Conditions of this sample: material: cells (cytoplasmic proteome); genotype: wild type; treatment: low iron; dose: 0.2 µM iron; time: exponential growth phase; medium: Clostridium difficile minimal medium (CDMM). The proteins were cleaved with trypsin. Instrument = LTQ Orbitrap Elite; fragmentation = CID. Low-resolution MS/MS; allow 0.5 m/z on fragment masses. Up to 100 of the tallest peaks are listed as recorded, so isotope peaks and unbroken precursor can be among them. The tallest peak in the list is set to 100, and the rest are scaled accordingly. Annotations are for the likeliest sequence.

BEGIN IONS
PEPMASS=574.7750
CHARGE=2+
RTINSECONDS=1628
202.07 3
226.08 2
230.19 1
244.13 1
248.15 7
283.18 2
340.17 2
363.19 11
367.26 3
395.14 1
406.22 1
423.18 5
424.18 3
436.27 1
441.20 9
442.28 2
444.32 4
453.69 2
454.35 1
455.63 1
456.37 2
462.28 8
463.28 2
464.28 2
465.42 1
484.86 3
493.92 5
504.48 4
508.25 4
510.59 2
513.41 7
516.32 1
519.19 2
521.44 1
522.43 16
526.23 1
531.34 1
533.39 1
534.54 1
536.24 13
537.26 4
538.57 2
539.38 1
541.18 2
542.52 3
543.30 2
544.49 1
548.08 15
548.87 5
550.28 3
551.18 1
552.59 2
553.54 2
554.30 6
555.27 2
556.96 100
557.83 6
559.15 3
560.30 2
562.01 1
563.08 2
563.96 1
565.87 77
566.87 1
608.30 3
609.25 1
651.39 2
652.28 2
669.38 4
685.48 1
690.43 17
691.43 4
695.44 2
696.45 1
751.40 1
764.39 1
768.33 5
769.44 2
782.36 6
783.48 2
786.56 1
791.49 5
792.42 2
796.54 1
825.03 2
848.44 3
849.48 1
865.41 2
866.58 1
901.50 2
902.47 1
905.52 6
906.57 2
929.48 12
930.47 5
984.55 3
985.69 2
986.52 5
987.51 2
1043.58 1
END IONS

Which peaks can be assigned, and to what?
248.15 y2 +TK
363.19 y3 +D
462.28 y4 +V
690.43 y6 +LD
791.49 y7 +T
848.44 y8 +G
905.52 y9 +G
901.50 b9
226.08 b2-H2O
441.20 b5-H2O
554.30 b6-H2O
669.38 b7-H2O
768.33 b8-H2O
984.55 b10-H2O
565.87 parent-H2O^2
463.28 y4 13C
691.43 y6 13C
792.42 y7 13C
849.48 y8 13C
902.47 b9 13C
906.57 y9 13C
985.69 b10-H2O 13C

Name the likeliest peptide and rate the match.
ENGGTLDVDTK
Match probability: 0.99
Alternatives: none

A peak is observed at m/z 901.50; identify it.
mz=901.50; ion=b9; description=the first 9 residues (ENGGTLDVD), charge 1+

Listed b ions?
b9.

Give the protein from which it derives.
Formate acetyltransferase (plfB, A0AAX3H071), residues 59 to 69; the same sequence is also encoded elsewhere (other genes: 2).

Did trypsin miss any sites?
No site was missed.